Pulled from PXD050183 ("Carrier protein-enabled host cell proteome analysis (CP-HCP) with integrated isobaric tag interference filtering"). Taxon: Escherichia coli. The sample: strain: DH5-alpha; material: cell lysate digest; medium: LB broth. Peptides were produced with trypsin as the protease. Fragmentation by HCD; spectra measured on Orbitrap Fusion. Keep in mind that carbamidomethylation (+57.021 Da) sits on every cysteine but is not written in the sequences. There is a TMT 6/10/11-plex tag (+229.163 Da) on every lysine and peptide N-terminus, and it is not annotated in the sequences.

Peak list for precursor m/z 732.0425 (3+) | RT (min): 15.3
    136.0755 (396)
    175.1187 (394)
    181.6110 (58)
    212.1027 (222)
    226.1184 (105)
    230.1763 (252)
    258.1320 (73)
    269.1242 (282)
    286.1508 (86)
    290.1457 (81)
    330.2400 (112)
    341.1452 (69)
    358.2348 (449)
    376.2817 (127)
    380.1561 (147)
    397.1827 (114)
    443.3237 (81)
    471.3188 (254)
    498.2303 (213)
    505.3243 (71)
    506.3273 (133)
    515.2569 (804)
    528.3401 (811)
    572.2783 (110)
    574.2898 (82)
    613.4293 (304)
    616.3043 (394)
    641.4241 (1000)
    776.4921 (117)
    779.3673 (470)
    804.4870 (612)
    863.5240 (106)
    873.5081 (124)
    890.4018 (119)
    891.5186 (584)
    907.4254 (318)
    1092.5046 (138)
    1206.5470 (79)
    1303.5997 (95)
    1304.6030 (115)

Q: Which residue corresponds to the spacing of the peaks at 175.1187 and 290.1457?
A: Gap 115.0270: aspartate (D), residue mass 115.0269.

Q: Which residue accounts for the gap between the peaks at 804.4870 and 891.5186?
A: A gap of 87.0316 fits serine (S), residue mass 87.0320.

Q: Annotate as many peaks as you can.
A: imm. Y 136.08, y1 175.12, internal PN 212.10, internal PQ 226.12, y4^2+ 258.13, internal PNG 269.12, y2 290.15, internal PQD 341.15, internal PNGQ 397.18, y4-NH3 498.23, y4 515.26, y5 616.30, b4 641.42, y6 779.37, b5 804.49, a6 863.52, b6-H2O 873.51, y7-NH3 890.40, b6 891.52, y7 907.43, y9 1092.50, y10 1206.55, y11 1303.60, y11 isotope 1304.60

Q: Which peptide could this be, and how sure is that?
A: QIGIYSPNGQQYTPQDR (prob. 0.99)

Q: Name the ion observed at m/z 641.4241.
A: It is b4 at m/z 641.4241: the first 4 residues (QIGI), charge 1+.

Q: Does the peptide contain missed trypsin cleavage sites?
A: No, none.

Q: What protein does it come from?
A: Pyruvate dehydrogenase E1 component (aceE, P0AFG9), residues 535 to 551.